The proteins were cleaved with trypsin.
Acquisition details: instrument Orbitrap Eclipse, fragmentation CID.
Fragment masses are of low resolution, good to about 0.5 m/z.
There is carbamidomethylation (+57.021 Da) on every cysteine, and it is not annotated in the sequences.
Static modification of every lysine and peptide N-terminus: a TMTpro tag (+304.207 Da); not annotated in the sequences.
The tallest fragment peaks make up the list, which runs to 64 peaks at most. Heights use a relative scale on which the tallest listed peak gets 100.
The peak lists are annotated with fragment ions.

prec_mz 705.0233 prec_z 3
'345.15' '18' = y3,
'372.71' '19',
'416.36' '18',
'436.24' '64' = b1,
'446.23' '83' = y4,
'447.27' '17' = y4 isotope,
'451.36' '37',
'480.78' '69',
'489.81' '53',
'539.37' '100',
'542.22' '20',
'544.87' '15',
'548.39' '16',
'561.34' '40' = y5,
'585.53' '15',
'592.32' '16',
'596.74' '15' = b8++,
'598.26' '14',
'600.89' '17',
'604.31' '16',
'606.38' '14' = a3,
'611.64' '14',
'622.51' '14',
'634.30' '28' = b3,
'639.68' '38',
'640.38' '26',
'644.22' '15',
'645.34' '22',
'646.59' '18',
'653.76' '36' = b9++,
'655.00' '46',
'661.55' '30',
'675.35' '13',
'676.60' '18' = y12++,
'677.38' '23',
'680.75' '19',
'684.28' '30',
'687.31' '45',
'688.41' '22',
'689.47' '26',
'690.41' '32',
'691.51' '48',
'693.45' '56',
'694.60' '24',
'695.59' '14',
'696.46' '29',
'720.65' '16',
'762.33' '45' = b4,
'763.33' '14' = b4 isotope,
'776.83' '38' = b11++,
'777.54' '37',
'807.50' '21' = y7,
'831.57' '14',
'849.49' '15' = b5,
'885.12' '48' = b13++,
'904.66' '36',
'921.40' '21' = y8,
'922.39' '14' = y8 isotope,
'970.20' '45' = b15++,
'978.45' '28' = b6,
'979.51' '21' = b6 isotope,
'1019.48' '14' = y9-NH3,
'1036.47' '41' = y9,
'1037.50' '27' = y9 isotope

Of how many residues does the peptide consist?
Its length is 16 residues.

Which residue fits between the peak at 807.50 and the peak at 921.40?
Difference 113.90, in line with asparagine (N) (residue mass 114.04).

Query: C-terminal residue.
R, that is, arginine.

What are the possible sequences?
MPTQSEVDNVFDTGLR
How sure: firm
Runners-up: none found

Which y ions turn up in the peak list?
y3, y4, y5, y7, y8, y9 and y12.